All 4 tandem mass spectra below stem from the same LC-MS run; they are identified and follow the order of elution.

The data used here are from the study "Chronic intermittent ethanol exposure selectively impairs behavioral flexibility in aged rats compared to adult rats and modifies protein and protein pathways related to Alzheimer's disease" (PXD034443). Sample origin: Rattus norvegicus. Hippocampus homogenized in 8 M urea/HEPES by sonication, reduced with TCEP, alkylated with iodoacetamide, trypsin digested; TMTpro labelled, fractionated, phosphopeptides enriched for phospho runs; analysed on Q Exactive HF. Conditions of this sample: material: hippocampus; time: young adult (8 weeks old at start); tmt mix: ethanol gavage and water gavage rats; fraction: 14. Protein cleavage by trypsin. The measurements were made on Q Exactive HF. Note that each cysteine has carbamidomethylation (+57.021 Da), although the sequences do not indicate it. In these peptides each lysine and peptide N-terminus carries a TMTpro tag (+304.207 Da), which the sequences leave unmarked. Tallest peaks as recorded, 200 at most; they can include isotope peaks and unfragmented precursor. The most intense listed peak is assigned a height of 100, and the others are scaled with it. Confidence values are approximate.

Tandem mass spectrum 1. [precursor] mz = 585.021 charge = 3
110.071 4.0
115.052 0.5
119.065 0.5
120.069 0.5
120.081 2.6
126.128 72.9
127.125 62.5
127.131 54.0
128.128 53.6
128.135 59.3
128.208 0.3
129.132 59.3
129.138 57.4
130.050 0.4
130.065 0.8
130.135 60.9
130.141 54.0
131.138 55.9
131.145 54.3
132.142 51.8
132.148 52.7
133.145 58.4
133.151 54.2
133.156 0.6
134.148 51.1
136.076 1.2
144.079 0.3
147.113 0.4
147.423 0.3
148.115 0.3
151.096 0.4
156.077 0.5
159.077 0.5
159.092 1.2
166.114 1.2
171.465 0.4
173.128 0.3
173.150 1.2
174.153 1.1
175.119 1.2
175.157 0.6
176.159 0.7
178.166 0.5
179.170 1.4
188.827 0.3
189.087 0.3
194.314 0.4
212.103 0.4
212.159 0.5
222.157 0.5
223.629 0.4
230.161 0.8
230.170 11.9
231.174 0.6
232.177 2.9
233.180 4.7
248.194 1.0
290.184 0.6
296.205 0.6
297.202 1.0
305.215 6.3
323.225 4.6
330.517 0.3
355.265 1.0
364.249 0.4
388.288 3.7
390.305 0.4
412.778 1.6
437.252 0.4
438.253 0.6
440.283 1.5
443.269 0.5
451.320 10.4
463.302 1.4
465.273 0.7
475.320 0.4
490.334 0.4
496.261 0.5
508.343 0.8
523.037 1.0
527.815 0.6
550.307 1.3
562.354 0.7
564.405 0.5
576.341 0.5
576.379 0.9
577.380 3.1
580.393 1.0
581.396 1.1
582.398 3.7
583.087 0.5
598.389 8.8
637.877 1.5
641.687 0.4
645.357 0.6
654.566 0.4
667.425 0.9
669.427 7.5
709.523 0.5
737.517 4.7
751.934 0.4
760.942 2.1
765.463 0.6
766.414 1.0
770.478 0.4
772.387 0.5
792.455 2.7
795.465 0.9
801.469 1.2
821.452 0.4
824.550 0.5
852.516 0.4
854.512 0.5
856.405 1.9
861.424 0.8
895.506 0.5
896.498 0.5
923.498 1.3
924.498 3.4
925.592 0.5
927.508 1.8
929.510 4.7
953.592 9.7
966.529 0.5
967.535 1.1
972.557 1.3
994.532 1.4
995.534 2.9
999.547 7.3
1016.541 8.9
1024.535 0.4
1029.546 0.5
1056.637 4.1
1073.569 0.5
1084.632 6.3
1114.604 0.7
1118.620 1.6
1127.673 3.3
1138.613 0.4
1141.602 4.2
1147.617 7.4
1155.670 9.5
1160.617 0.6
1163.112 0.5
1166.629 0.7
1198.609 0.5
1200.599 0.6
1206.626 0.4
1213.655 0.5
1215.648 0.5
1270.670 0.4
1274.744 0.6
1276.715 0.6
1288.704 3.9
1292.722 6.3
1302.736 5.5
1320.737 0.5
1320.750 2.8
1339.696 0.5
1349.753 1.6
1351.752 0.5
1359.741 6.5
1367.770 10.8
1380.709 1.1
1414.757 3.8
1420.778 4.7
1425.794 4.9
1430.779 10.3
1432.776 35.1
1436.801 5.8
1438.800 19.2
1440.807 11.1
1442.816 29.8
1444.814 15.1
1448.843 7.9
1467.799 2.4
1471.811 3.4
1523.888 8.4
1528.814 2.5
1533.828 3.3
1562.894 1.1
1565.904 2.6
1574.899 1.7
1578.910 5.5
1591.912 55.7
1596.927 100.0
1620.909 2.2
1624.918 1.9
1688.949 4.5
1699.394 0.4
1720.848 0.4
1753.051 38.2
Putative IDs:
#1 KSEMAFK: good, 90%
Identified fragments: 126.128 [reporter], 127.125 [reporter], 130.135 [reporter], 128.135 [reporter], 129.132 [reporter], 133.145 [reporter], 129.138 [reporter], 131.138 [reporter], 131.145 [reporter], 133.151 [reporter], 127.131 [reporter], 130.141 [reporter], 128.128 [reporter], 132.148 [reporter], 132.142 [reporter], 134.148 [reporter], 1753.051 [precursor], 451.320 [y1], 953.592 [b3], 1155.670 [b5], 1016.541 [y6], 598.389 [y2], 669.427 [y3], 1084.632 [b4], 305.215 [tag ion], 1302.736 [b6], 737.517 [b1], 929.510 [y5], 1056.637 [a4], 1127.673 [a5], 120.081 [F immonium], 412.778 [b2²⁺], 1274.744 [a6], 133.156 [reporter], 925.592 [a3], 824.550 [b2], 709.523 [a1]

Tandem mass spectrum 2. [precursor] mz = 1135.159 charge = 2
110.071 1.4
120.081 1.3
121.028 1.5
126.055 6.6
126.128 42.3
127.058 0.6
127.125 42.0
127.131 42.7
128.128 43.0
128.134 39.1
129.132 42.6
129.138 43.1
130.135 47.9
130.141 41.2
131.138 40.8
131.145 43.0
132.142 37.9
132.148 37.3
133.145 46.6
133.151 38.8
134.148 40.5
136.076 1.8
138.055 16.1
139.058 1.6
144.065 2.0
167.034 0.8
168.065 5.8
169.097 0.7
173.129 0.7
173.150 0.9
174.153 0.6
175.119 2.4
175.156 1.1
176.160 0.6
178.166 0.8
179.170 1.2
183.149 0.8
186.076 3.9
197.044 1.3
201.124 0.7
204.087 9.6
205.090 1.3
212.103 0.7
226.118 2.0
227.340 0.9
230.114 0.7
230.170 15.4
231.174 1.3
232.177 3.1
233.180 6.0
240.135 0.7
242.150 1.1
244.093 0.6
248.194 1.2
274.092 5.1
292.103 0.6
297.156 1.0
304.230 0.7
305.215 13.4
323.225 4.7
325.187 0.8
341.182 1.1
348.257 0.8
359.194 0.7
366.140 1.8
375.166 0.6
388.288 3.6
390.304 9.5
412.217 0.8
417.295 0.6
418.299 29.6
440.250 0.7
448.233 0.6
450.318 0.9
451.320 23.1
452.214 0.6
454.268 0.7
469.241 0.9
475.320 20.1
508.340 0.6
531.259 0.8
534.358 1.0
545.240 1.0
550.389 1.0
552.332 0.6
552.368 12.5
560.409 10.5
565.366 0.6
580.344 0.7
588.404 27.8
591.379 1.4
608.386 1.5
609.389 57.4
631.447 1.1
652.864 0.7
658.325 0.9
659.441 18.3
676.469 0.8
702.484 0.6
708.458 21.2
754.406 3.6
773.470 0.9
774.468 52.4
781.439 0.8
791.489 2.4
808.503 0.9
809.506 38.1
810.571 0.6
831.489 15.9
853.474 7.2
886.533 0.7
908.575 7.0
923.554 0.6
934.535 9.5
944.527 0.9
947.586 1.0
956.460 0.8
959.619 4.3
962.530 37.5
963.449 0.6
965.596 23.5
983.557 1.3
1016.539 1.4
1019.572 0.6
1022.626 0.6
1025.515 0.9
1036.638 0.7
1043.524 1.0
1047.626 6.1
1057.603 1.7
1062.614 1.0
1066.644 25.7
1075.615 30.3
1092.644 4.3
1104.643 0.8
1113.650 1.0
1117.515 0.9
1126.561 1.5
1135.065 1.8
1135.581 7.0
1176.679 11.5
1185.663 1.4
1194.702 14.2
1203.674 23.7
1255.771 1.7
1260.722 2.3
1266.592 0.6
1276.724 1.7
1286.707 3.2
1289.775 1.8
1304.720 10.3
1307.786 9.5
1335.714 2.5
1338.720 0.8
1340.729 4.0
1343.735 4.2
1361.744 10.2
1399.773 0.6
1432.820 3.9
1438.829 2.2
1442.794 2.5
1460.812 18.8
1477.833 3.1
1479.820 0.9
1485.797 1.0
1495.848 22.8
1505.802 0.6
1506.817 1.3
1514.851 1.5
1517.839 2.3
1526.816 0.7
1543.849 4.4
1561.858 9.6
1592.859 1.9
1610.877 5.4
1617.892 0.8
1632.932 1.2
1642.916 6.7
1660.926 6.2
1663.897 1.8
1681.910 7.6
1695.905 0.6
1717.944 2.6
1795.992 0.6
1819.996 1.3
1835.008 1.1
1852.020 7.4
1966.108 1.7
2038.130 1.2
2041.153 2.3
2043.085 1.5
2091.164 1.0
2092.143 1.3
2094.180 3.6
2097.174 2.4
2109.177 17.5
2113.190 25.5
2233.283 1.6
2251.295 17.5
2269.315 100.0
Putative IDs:
#1 LGIADGMLQTGVTVGTK: firm, 99%
Identified fragments: 2269.315 [precursor], 609.389 [y3], 774.468 [b5], 130.135 [reporter], 133.145 [reporter], 129.138 [reporter], 128.128 [reporter], 131.145 [reporter], 127.131 [reporter], 129.132 [reporter], 126.128 [reporter], 127.125 [reporter], 130.141 [reporter], 131.138 [reporter], 134.148 [reporter], 128.134 [reporter], 133.151 [reporter], 809.506 [y5], 132.142 [reporter], 962.530 [b7], 132.148 [reporter], 1075.615 [b8], 418.299 [b1], 588.404 [b3], 1066.644 [y8], 1203.674 [b9], 965.596 [y7], 451.320 [y1], 1495.848 [y12], 708.458 [y4], 475.320 [b2], 1460.812 [b12], 659.441 [b4], 831.489 [b6], 1194.702 [y9], 305.215 [tag ion], 552.368 [y2], 560.409 [a3], 1304.720 [b10], 1361.744 [b11], 1561.858 [b13], 934.535 [a7], 390.304 [a1], 1307.786 [y10], 1681.910 [y14], 1852.020 [y16], 908.575 [y6], 1642.916 [b14-H2O], 1660.926 [b14], 1047.626 [a8], 1610.877 [y13], 1543.849 [b13-H2O], 1343.735 [b11-H2O], 1432.820 [a12], 1286.707 [b10-H2O], 1477.833 [y12-H2O], 1717.944 [b15], 1442.794 [b12-H2O], 791.489 [y5-H2O], 1438.829 [y11], 1592.859 [y13-H2O], 1289.775 [y10-H2O], 1663.897 [y14-H2O], 1057.603 [b8-H2O], 1276.724 [a10], 591.379 [y3-H2O], 1185.663 [b9-H2O], 1632.932 [a14], 631.447 [a4], 242.150 [internal LQ], 534.358 [y2-H2O], 947.586 [y7-H2O], 944.527 [b7-H2O], 359.194 [internal TGVT], 212.103 [internal QT-H2O], 230.114 [internal QT], 201.124 [internal VT], 173.129 [internal VT-CO], 244.093 [internal ADG]

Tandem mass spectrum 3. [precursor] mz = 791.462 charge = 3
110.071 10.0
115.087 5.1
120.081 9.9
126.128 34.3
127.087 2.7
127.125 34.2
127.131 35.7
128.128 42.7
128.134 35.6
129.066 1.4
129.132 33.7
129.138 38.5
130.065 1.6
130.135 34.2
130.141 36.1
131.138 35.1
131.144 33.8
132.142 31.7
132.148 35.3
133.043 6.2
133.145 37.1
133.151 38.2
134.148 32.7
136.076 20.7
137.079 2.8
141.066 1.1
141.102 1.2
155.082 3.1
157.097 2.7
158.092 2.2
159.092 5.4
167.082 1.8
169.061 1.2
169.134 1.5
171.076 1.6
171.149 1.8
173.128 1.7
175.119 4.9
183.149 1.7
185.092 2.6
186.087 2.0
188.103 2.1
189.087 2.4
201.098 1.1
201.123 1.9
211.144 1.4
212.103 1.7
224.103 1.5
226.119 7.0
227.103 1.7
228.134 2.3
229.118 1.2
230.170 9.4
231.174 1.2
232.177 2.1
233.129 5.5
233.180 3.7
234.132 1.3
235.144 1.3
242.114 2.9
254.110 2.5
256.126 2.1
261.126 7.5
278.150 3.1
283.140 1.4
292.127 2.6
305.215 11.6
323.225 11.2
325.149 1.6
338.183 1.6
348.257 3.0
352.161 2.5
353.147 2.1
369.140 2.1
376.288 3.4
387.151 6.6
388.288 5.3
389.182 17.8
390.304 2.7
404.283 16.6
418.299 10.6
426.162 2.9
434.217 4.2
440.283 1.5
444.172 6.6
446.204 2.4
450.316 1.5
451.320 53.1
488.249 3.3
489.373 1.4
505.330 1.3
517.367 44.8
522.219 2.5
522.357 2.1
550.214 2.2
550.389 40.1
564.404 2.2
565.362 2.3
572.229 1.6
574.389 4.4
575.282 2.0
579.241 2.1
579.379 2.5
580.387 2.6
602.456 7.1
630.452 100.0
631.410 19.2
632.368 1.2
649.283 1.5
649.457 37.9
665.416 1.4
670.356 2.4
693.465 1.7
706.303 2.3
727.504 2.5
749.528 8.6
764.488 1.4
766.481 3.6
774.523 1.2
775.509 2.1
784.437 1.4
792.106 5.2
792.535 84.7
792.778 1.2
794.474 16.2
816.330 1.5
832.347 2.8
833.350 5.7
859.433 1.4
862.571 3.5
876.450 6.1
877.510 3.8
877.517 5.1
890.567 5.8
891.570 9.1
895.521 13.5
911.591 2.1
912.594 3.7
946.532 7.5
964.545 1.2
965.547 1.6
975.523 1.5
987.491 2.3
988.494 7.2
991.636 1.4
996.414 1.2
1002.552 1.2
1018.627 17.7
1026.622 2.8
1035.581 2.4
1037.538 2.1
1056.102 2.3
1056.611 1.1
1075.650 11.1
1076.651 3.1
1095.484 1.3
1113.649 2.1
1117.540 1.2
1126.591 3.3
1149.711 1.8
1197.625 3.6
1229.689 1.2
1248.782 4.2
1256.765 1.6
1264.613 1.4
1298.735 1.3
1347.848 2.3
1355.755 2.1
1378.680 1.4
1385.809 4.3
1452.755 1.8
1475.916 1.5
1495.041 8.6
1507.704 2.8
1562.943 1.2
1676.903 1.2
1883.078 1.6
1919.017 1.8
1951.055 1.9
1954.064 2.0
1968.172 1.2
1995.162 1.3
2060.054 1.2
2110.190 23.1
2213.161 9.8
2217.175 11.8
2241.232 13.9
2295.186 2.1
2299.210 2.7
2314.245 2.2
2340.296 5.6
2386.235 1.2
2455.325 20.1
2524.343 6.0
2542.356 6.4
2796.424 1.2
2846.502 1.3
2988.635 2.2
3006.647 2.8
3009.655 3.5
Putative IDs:
#1 VLIPYQGPSSDYVVVK: firm, 99%
Identified fragments: 630.452 [b3], 451.320 [y1], 517.367 [b2], 128.128 [reporter], 550.389 [y2], 129.138 [reporter], 133.151 [reporter], 649.457 [y3], 133.145 [reporter], 130.141 [reporter], 127.131 [reporter], 128.134 [reporter], 132.148 [reporter], 131.138 [reporter], 126.128 [reporter], 127.125 [reporter], 130.135 [reporter], 131.144 [reporter], 129.132 [reporter], 134.148 [reporter], 132.142 [reporter], 136.076 [Y immonium], 389.182 [internal PYQ], 1018.627 [b6], 404.283 [b1], 305.215 [tag ion], 1075.650 [b7], 261.126 [internal PY], 602.456 [a3], 387.151 [internal PSSD], 890.567 [b5], 233.129 [internal PY-CO], 862.571 [a5], 376.288 [a1], 1076.651 [b7 13C], 155.082 [internal GP], 242.114 [internal GPS], 1026.622 [y6], 137.079 [Y immonium 13C], 127.087 [internal GP-CO], 157.097 [internal PS-CO], 292.127 [internal YQ], 185.092 [internal PS], 727.504 [b4], 446.204 [internal PYQG], 158.092 [internal QG-CO], 550.214 [internal PSSDY], 911.591 [y5], 1113.649 [y7], 186.087 [internal QG], 167.082 [internal PS-H2O], 183.149 [internal IP-CO], 649.283 [internal PSSDYV], 224.103 [internal GPS-H2O], 489.373 [a2], 211.144 [internal IP], 283.140 [internal QGP], 234.132 [internal PY-CO 13C]

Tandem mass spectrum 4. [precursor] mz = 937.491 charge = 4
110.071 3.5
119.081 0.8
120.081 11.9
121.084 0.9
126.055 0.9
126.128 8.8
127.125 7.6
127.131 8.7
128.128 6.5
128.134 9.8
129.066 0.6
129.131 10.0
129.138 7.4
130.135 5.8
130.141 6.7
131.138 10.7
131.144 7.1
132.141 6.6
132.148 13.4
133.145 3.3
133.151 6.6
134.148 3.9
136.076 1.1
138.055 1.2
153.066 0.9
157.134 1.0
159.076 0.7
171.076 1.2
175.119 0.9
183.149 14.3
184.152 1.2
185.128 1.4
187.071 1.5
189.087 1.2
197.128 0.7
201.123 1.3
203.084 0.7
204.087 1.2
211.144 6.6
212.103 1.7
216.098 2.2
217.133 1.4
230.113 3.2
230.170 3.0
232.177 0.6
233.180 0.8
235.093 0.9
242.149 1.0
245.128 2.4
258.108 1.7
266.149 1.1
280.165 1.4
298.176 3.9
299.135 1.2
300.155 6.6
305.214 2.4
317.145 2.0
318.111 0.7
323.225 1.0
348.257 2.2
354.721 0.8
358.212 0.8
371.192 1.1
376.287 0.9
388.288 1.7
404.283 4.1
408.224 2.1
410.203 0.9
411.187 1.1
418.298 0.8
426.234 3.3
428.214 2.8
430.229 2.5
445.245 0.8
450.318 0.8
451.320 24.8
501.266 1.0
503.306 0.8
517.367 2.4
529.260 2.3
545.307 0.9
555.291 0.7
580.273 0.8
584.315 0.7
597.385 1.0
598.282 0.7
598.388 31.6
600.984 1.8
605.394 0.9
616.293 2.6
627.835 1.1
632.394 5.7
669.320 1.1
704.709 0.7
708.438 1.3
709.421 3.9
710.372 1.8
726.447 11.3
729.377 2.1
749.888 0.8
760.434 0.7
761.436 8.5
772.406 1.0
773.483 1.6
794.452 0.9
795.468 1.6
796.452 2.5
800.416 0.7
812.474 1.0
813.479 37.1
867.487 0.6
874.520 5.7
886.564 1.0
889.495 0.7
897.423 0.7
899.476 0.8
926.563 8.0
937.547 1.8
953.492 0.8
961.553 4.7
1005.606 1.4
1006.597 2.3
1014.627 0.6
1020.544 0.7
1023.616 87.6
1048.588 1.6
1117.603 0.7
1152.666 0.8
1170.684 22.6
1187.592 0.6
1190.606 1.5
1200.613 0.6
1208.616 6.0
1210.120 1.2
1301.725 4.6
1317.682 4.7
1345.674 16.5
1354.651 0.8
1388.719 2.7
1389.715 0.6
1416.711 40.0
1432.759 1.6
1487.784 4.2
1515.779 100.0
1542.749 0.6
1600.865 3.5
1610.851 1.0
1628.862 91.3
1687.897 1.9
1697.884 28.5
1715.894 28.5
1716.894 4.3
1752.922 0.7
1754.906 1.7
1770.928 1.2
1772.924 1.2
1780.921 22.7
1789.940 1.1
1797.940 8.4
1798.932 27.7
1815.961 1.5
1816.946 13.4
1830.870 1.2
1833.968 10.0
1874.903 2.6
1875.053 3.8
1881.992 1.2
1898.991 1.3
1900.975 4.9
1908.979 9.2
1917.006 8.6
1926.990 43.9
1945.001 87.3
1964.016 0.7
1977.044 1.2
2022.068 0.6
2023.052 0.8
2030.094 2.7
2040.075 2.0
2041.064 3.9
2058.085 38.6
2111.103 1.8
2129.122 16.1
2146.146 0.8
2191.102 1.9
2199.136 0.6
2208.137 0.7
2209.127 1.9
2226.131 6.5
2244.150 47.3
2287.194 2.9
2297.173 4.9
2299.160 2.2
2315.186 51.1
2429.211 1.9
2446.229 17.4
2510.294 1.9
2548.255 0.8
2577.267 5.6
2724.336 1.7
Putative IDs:
#1 VIDELSSCHAVLSTQLADAMMFPISQFK: firm, 99%
Identified fragments: 1515.779 [b11], 1628.862 [b12], 1023.616 [y6], 1945.001 [b15], 2315.186 [b19], 2244.150 [b18], 1926.990 [b15-H2O], 1416.711 [b10], 2058.085 [b16], 813.479 [y4], 598.388 [y2], 1715.894 [b13], 1697.884 [b13-H2O], 1798.932 [b14-H2O], 451.320 [y1], 1170.684 [y7], 2446.229 [b20], 1345.674 [b9], 2129.122 [b17], 183.149 [internal PI-CO], 132.148 [reporter], 1816.946 [b14], 120.081 [F immonium], 726.447 [y3], 131.138 [reporter], 129.131 [reporter], 128.134 [reporter], 126.128 [reporter], 127.131 [reporter], 1917.006 [a15], 761.436 [b4], 926.563 [y5], 127.125 [reporter], 129.138 [reporter], 131.144 [reporter], 130.141 [reporter], 132.141 [reporter], 300.155 [internal LAD], 211.144 [internal PI], 133.151 [reporter], 128.128 [reporter], 2226.131 [b18-H2O], 1208.616 [b8], 130.135 [reporter], 632.394 [b3], 874.520 [b5], 2577.267 [b21], 2297.173 [b19-H2O], 961.553 [b6], 1317.682 [a9], 1301.725 [y8], 1716.894 [b13 13C], 1487.784 [a11], 404.283 [b1], 134.148 [reporter], 298.176 [internal PIS], 709.421 [y3-NH3], 2041.064 [b16-NH3], 110.071 [H immonium], 1600.865 [a12], 426.234 [internal PISQ], 133.145 [reporter], 230.113 [internal TQ], 2287.194 [a19], 428.214 [internal QLAD], 2030.094 [a16], 1388.719 [a10], 430.229 [internal LSTQ], 796.452 [y4-NH3], 245.128 [internal FP], 517.367 [b2], 305.214 [tag ion], 1006.597 [y6-NH3], 216.098 [internal SQ], 317.145 [internal STQ], 2040.075 [b16-H2O], 2429.211 [b20-NH3], 1687.897 [a13], 2111.103 [b17-H2O], 2724.336 [b22], 258.108 [internal ADA], 212.103 [internal TQ-H2O], 1048.588 [b7], 795.468 [y4-H2O], 1432.759 [y9], 1190.606 [b8-H2O], 187.071 [internal AD], 185.128 [internal LA], 280.165 [internal PIS-H2O], 217.133 [internal FP-CO], 1005.606 [y6-H2O], 201.123 [internal LS], 708.438 [y3-H2O], 184.152 [internal PI-CO 13C], 299.135 [internal STQ-H2O], 189.087 [internal ST], 171.076 [internal ST-H2O], 371.192 [internal LADA], 157.134 [internal LA-CO], 1610.851 [b12-H2O], 242.149 [internal QL], 376.287 [a1], 121.084 [F immonium 13C], 445.245 [internal FPIS], 358.212 [internal FPI], 1152.666 [y7-H2O], 503.306 [y6-H2O²⁺], 318.111 [internal DAM], 159.076 [internal AD-CO], 203.084 [internal AM], 1020.544 [b16-H2O²⁺], 1389.715 [a10 13C]